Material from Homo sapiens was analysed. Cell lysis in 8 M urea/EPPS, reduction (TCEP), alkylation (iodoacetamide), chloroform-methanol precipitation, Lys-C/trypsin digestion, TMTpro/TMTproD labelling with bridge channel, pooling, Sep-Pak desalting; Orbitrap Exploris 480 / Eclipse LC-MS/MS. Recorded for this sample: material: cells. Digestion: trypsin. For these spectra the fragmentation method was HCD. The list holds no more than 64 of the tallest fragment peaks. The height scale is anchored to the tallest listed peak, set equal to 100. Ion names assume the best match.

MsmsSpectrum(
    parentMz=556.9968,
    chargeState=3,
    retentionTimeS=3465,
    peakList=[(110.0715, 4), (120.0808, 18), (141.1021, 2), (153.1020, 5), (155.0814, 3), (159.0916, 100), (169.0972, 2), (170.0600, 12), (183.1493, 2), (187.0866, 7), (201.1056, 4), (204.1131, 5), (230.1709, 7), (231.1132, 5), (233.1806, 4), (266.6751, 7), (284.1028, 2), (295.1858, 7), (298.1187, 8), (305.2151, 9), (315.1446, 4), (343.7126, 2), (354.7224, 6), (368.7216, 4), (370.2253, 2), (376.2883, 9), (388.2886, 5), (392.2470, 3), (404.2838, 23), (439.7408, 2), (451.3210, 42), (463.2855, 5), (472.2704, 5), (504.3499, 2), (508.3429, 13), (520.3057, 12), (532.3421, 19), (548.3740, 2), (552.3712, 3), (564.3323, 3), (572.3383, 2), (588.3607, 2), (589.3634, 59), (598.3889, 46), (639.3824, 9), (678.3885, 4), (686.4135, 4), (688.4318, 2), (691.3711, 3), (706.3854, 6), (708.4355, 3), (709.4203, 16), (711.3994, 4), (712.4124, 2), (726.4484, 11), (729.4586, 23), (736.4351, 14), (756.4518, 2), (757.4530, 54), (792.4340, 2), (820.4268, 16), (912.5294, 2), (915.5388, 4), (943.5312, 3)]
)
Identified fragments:
451.3210 y1 +K[TMTpro]
598.3889 y2 +F
726.4484 y3 +Q
912.5294 y4 +W
404.2838 b1 +[TMTpro]-V
532.3421 b2 +Q
589.3634 b3 +G
686.4135 b4 +P
757.4530 b5 +A
943.5312 b6 +W
708.4355 y3-18
709.4203 y3-17
572.3383 b3-17
376.2883 a1
504.3499 a2
729.4586 a5
915.5388 a6
141.1021 internal PA-28
155.0814 internal GP
169.0972 internal PA
315.1446 internal WQ
120.0808 F immonium
159.0916 W immonium
305.2151 intact tag
Best hit: [TMTpro]-VQGPAWQFK[TMTpro] (confidence 0.99)
Calculated monoisotopic mass: 1667.9645 Da | Precursor error: +2.5 ppm | Bond coverage: 8 of 8 | Source protein: Parafibromin (CDC73, Q6P1J9) | Order not shown by the fragments: none